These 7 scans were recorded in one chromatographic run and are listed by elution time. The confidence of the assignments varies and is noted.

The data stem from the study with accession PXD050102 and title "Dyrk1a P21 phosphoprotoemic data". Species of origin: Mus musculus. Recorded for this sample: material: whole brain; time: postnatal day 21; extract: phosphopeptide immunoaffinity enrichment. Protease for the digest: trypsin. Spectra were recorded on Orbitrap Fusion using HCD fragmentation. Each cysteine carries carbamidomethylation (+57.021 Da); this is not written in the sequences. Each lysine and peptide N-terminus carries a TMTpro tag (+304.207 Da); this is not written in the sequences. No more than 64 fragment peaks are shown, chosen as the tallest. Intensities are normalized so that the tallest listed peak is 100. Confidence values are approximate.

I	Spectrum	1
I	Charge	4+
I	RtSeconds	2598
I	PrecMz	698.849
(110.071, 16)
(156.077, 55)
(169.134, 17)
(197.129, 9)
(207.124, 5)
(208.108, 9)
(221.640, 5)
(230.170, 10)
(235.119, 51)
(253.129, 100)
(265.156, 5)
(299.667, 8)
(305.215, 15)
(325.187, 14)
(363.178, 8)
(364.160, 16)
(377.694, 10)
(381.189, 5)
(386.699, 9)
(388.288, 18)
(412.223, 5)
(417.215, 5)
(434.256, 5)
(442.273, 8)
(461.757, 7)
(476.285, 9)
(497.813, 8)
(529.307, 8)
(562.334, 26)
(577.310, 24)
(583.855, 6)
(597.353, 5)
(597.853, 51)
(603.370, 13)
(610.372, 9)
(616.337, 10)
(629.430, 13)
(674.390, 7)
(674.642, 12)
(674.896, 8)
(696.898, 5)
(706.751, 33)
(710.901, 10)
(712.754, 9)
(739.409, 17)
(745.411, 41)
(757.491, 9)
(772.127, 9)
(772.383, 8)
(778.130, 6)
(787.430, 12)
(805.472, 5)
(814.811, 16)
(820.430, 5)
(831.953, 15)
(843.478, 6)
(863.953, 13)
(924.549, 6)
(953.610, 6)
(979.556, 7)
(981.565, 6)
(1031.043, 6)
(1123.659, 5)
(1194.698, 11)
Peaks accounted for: 476.285 (y4); 787.430 (y7 +PVD); 610.372 (y8(2+) +K); 820.430 (y12(2+)); 863.953 (y13(2+) +S); 442.273 (b1 +H); 221.640 (b1(2+)); 529.307 (b2 +S); 265.156 (b2(2+)); 616.337 (b3 +S); 831.953 (y13-CH4SO(2+)); 299.667 (b3-H2O(2+)); 386.699 (b5-H3PO4(2+)); 110.071 (imm H); 305.215 (cleaved tag)
Sequence: HSSSS[+79.9663]PVSGTM[+15.9949]DKPVDLSTR
Confidence: uncertain
Other candidates: HSSS[+79.9663]SPVSGTM[+15.9949]DKPVDLSTR, outside chance; HSS[+79.9663]SSPVSGTM[+15.9949]DKPVDLSTR, outside chance
Protein: E3 SUMO-protein ligase RanBP2 (Ranbp2, Q9ERU9)

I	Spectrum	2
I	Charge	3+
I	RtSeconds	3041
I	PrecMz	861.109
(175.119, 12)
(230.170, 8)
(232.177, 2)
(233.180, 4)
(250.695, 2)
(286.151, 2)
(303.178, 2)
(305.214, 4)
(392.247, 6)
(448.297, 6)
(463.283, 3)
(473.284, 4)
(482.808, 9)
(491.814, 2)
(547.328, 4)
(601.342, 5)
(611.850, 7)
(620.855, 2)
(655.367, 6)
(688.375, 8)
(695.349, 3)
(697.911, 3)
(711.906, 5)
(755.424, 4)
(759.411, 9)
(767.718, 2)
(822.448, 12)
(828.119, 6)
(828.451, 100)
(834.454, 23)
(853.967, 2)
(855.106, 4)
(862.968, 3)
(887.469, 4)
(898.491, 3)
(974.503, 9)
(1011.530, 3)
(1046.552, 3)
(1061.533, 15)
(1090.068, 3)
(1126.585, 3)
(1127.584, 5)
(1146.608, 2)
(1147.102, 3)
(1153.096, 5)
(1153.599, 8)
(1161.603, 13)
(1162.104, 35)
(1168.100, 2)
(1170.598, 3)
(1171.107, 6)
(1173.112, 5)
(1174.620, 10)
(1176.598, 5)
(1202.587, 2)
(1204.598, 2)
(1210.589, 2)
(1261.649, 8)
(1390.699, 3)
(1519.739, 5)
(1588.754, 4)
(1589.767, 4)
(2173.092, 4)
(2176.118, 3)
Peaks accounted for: 175.119 (y1 +R); 303.178 (y2 +Q); 473.284 (y4 +GL); 601.342 (y6 +GA); 688.375 (y7 +S); 759.411 (y8 +A); 887.469 (y9 +Q); 974.503 (y10 +S); 1061.533 (y11 +S); 1174.620 (y12 +L); 1261.649 (y13 +S); 1390.699 (y14 +E); 1519.739 (y15 +E); 392.247 (b1 +S); 463.283 (b2 +A); 448.297 (b3(2+) +K); 286.151 (y2-NH3); 1588.754 (y16-H3PO4); 1046.552 (y18-H3PO4(2+)); 482.808 (b4-H3PO4(2+)); 547.328 (b5-H3PO4(2+)); 611.850 (b6-H3PO4(2+)); 655.367 (b7-H3PO4(2+)); 695.349 (b7-H2O(2+)); 711.906 (b8-H3PO4(2+)); 755.424 (b9-H3PO4(2+)); 862.968 (b11-H3PO4(2+)); 898.491 (b12-H3PO4(2+)); 828.451 (precursor-H3PO4(3+)); 855.106 (precursor-H2O(3+)); 305.214 (cleaved tag); 1589.767 (y16-H3PO4 isotope)
Sequence: SAKS[+79.9663]EESLSSQASGAGLQR
Confidence: secure
Share of listed intensity explained: 60%; Protein: Rho GTPase-activating protein 33 (Arhgap33, Q80YF9); Stretches of unproven order: G14-A15, G16-L17

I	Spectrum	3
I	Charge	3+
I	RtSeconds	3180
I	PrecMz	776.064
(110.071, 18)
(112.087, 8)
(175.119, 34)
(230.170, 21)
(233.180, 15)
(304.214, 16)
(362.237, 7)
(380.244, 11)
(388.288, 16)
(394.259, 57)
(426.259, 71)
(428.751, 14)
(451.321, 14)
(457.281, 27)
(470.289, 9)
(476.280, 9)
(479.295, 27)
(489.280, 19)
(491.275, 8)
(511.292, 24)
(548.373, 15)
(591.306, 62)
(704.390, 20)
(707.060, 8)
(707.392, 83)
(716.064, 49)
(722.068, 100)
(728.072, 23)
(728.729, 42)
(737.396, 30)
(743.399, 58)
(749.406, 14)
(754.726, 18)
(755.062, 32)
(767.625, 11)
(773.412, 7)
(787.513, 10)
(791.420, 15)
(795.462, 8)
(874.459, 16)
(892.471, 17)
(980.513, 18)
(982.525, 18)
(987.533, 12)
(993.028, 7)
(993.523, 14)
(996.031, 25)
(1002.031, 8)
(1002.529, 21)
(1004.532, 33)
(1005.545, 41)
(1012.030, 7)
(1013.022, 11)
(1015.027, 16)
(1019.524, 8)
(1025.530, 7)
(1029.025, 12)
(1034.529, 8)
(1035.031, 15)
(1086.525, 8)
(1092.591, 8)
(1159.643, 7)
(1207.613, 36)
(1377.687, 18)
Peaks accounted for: 175.119 (y1 +R); 304.214 (y2(2+) +K); 426.259 (y4(2+) +PM[+15.9949]); 362.237 (b1 +G); 476.280 (b2 +N); 591.306 (b3 +D); 704.390 (b4 +L); 791.420 (b5 +S); 892.471 (b6 +T); 1005.545 (b7 +I); 1092.591 (b8 +S); 1207.613 (b9 +D); 787.513 (y4-CH4SO); 394.259 (y4-CH4SO(2+)); 511.292 (y6-H3PO4(2+)); 773.412 (b5-H2O); 874.459 (b6-H2O); 987.533 (b7-H2O); 1377.687 (b11-H3PO4); 743.399 (precursor-H3PO4(3+)); 754.726 (precursor-CH4SO(3+)); 112.087 (imm R-NH3); 755.062 (precursor-CH4SO(3+) isotope)
Sequence: GNDLSTISDTS[+79.9663]PM[+15.9949]KR
Confidence: probable
Other candidates: GNDLSTISDT[+79.9663]SPM[+15.9949]KR, outside chance
Share of listed intensity explained: 42%; Protein: Voltage-dependent P/Q-type calcium channel subunit alpha-1A (Cacna1a, P97445); Stretches of unproven order: T10-S11, P12-M13

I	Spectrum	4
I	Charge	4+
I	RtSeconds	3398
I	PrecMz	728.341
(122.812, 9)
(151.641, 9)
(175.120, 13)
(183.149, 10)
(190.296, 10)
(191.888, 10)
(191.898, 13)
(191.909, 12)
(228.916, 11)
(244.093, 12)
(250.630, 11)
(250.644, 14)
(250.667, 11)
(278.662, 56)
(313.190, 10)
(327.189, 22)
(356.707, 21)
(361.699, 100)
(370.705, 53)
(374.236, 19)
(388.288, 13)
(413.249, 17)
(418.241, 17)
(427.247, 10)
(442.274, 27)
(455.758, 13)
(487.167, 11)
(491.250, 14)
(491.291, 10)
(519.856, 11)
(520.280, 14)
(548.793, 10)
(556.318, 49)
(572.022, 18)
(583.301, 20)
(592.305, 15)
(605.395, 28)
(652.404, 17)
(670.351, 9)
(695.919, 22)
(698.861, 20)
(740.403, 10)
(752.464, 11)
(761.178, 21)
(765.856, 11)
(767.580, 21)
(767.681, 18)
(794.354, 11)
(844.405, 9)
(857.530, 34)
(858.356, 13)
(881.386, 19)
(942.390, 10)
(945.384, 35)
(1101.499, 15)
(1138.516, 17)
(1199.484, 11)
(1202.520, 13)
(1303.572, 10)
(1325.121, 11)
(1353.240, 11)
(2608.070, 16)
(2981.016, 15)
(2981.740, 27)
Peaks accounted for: 175.120 (y1 +R); 442.274 (b1 +H); 556.318 (b2 +N); 278.662 (b2(2+)); 327.189 (b3(2+) +P); 740.403 (b4 +S); 370.705 (b4(2+)); 427.247 (b5(2+) +I); 455.758 (b6(2+) +G); 520.280 (b7(2+) +E); 548.793 (b8(2+) +G); 592.305 (b9(2+) +S); 670.351 (b11(2+) +VG); 698.861 (b12(2+) +G); 858.356 (y8-H3PO4); 945.384 (y9-H3PO4); 1202.520 (y12-H3PO4); 1303.572 (y13-H3PO4); 765.856 (y16-H3PO4(2+)); 361.699 (b4-H2O(2+)); 418.241 (b5-H2O(2+)); 583.301 (b9-H2O(2+)); 244.093 (internal-GEG)
Sequence: HNPSIGEGSVGGLTGSLSAS[+79.9663]GSHM[+15.9949]DR
Confidence: uncertain
Other candidates: HNPSIGEGSVGGLTGSLSASGS[+79.9663]HM[+15.9949]DR, uncertain
Protein: E3 ubiquitin-protein ligase RNF19A (Rnf19a, P50636)

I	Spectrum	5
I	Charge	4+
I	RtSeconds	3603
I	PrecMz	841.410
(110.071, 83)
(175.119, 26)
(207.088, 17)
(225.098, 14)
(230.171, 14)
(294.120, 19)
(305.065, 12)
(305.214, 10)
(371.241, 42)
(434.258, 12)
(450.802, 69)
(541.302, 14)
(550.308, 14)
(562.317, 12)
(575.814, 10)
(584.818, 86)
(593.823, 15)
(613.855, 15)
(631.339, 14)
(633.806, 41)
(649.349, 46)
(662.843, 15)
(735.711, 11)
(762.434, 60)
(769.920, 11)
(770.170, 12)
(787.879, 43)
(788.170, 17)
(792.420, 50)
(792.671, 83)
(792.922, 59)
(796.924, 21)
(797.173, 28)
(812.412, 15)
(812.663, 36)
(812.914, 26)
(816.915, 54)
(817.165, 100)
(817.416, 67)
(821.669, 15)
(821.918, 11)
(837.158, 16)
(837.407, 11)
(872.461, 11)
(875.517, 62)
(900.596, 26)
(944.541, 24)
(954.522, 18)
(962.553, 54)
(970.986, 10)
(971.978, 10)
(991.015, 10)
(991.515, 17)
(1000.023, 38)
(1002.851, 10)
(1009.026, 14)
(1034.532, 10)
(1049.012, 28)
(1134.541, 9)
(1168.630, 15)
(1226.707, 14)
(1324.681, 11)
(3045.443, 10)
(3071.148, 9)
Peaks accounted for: 175.119 (y1 +R); 371.241 (y3 +PV); 900.596 (y5 +PK); 450.802 (y5(2+)); 1324.681 (y8 +PCS[+79.9663]); 662.843 (y8(2+)); 971.978 (y14(2+)); 1049.012 (y16(2+) +PG); 434.258 (b1 +E); 562.317 (b3 +GA); 649.349 (b4 +S); 762.434 (b5 +L); 875.517 (b6 +L); 962.553 (b7 +S); 550.308 (b8(2+) +H); 633.806 (b9(2+) +S[+79.9663]); 1226.707 (y8-H3PO4); 613.855 (y8-H3PO4(2+)); 872.461 (y13-H3PO4(2+)); 1000.023 (y16-H3PO4(2+)); 631.339 (b4-H2O); 944.541 (b7-H2O); 541.302 (b8-H2O(2+)); 1168.630 (b9-H3PO4); 584.818 (b9-H3PO4(2+)); 970.986 (b17-H3PO4(2+)); 816.915 (precursor-H3PO4(4+)); 837.158 (precursor-NH3(4+)); 207.088 (internal-SH-H2O); 225.098 (internal-SH); 305.065 (internal-HS[+79.9663]); 110.071 (imm H); 305.214 (cleaved tag); 817.165 (precursor-H3PO4(4+) isotope); 817.416 (precursor-H3PO4(4+) 2nd isotope); 837.407 (precursor-NH3(4+) isotope)
Sequence: EGASLLSHS[+79.9663]PGTSSQSQPCS[+79.9663]PKPVR
Confidence: probable
Share of listed intensity explained: 66%; Protein: mRNA (2'-O-methyladenosine-N(6)-)-methyltransferase (Pcif1, P59114); Stretches of unproven order: G2-A3, P10-G11, T12-Q17, P18-S20, P21-K22, P23-V24

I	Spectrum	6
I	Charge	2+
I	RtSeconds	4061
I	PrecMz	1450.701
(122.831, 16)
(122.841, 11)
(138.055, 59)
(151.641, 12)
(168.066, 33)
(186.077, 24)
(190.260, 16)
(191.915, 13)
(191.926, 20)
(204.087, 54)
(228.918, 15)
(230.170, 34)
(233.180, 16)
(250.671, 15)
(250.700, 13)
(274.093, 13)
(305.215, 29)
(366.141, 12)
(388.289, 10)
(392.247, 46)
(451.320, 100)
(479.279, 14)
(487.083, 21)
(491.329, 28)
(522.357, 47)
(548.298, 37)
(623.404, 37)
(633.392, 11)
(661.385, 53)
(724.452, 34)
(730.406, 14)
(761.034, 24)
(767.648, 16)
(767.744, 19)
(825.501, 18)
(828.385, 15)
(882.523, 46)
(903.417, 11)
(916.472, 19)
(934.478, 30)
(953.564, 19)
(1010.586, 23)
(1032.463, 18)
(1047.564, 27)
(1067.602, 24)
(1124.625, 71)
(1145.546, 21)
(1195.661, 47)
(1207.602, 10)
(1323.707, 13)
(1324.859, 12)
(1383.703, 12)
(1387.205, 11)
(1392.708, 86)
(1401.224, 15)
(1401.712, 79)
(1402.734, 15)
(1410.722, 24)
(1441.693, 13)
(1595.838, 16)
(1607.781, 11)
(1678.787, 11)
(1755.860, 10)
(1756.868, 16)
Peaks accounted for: 451.320 (y1 +K); 522.357 (y2 +A); 623.404 (y3 +T); 724.452 (y4 +T); 825.501 (y5 +T); 882.523 (y6 +G); 953.564 (y7 +A); 1010.586 (y8 +G); 1067.602 (y9 +G); 1124.625 (y10 +G); 1195.661 (y11 +A); 1595.838 (y15); 1755.860 (y16 +C); 392.247 (b1 +S); 479.279 (b2 +S); 903.417 (b6); 1032.463 (b7 +E); 1145.546 (b8 +I); 548.298 (b3-H3PO4); 661.385 (b4-H3PO4); 828.385 (b5-H2O); 934.478 (b7-H3PO4); 1047.564 (b8-H3PO4); 1207.602 (b9-H3PO4); 1401.712 (precursor-H3PO4(2+)); 1441.693 (precursor-H2O(2+)); 305.215 (cleaved tag); 1756.868 (y16 isotope)
Sequence: SSS[+79.9663]ISGEICGSQQAGGGAGTTTAK
Confidence: probable
Share of listed intensity explained: 55%; Protein: Regulating synaptic membrane exocytosis protein 3 (Rims3, Q80U57); Stretches of unproven order: S3-G6, G10-Q13

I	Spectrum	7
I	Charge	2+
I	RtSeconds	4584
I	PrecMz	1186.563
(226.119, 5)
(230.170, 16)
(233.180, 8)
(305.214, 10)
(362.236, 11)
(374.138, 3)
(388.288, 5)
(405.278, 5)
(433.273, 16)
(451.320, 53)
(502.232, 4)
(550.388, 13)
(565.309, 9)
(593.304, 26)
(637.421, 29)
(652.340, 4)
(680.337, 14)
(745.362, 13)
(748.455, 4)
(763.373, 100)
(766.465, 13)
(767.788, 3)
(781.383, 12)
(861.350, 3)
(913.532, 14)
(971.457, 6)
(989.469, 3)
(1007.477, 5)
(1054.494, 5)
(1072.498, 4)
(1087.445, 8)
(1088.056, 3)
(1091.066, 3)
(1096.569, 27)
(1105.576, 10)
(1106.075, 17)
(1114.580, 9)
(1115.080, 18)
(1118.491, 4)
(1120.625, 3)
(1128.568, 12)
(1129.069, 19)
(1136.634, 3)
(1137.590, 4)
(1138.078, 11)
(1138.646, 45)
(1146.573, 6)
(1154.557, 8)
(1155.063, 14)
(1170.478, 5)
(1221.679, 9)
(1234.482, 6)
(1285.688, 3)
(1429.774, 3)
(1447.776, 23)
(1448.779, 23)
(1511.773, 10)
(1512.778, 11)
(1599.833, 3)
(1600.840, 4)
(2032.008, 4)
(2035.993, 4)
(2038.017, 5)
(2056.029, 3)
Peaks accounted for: 451.320 (y1 +K); 550.388 (y2 +V); 637.421 (y3 +S); 766.465 (y4 +E); 913.532 (y5 +F); 1138.646 (y7 +PQ); 1285.688 (y8 +M[+15.9949]); 1511.773 (y10 +PE); 362.236 (b1 +G); 433.273 (b2 +A); 593.304 (b3 +C); 680.337 (b4 +S); 861.350 (b5 +T[+79.9663]); 1087.445 (b7 +PE); 1234.482 (b8 +M[+15.9949]); 748.455 (y4-H2O); 1120.625 (y7-H2O); 1221.679 (y8-CH4SO); 1447.776 (y10-CH4SO); 763.373 (b5-H3PO4); 989.469 (b7-H3PO4); 1170.478 (b8-CH4SO); 405.278 (a2); 565.309 (a3); 652.340 (a4); 1154.557 (precursor-CH4SO(2+)); 226.119 (internal-PQ); 374.138 (internal-PEM[+15.9949]); 502.232 (internal-PQFE); 305.214 (cleaved tag); 1155.063 (precursor-CH4SO(2+) isotope); 1448.779 (y10-CH4SO isotope); 1512.778 (y10 isotope)
Sequence: GACST[+79.9663]PEM[+15.9949]PQFESVK
Confidence: secure
Share of listed intensity explained: 67%; Protein: Band 4.1-like protein 1 (Epb41l1, Q9Z2H5); Stretches of unproven order: P6-E7, P9-Q10